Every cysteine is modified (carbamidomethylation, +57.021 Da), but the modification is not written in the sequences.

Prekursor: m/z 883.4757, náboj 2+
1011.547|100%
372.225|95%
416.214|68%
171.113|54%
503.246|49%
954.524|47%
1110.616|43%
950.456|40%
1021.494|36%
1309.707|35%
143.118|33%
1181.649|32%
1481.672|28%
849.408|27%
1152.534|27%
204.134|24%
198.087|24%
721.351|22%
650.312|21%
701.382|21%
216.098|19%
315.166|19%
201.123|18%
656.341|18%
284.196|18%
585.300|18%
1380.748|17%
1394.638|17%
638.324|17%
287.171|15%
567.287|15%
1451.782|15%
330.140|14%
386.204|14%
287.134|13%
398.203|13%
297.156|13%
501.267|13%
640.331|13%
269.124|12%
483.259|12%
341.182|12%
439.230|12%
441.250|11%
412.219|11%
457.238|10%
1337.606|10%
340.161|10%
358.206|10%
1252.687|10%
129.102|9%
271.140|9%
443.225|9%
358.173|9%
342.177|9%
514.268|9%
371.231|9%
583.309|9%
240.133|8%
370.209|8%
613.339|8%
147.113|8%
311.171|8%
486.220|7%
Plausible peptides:
  GSAVAAGAAVGPGVSLEPGAK (99%)
Modified residues: none | Monoisotopic mass: 1764.9370 Da | Cleavages seen: 13 of 20 | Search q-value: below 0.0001 | Protein: Nucleotidyltransferase family protein (MXAN_2043, Q1DAQ1) | Residues: 280-300 | Measured neutral mass: 1764.937 Da
Annotated peaks:
1011.547|100% y11
372.225|95% y4
416.214|68% ?
171.113|54% ?
503.246|49% ?
954.524|47% y10
1110.616|43% y12
950.456|40% ?
1021.494|36% ?
1309.707|35% y15
143.118|33% ?
1181.649|32% y13
1481.672|28% ?
849.408|27% ?
1152.534|27% ?
204.134|24% ?
198.087|24% b3-H2O
721.351|22% ?
650.312|21% ?
701.382|21% y7
216.098|19% b3
315.166|19% b4
201.123|18% y2-NH3
656.341|18% b9
284.196|18% ?
585.300|18% b8
1380.748|17% y16
1394.638|17% ?
638.324|17% b9-H2O
287.171|15% a4
567.287|15% b8-H2O
1451.782|15% y17
330.140|14% ?
386.204|14% b5
287.134|13% ?
398.203|13% ?
297.156|13% b4-H2O
501.267|13% y5
640.331|13% ?
269.124|12% ?
483.259|12% y5-H2O
341.182|12% int. PGVS
439.230|12% b6-H2O
441.250|11% ?
412.219|11% ?
457.238|10% b6
1337.606|10% ?
340.161|10% ?
358.206|10% a5
1252.687|10% y14
129.102|9% y1-H2O
271.140|9% int. AAGA
443.225|9% ?
358.173|9% ?
342.177|9% ?
514.268|9% b7
371.231|9% ?
583.309|9% int. PGVSLE
240.133|8% ?
370.209|8% ?
613.339|8% ?
147.113|8% y1
311.171|8% int. VGPG
486.220|7% ?
Likely also present: AVISGGQMATGAAFSPDGK [z=2] - b2 171.113, y2 204.134, b3 284.196, b4 371.231, y4 416.214, y5 503.246, y6 650.312, y7 721.351, y9 849.408, y10 950.456, y11 1021.494, y12 1152.534, y14 1337.606, y15 1394.638, y16 1481.672

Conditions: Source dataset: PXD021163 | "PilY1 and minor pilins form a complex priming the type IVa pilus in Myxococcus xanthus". Sample origin: Myxococcus xanthus DK 1622. Conditions of this sample: strain: DK1622 derivative. Digestion enzyme: trypsin. Acquired on Q Exactive.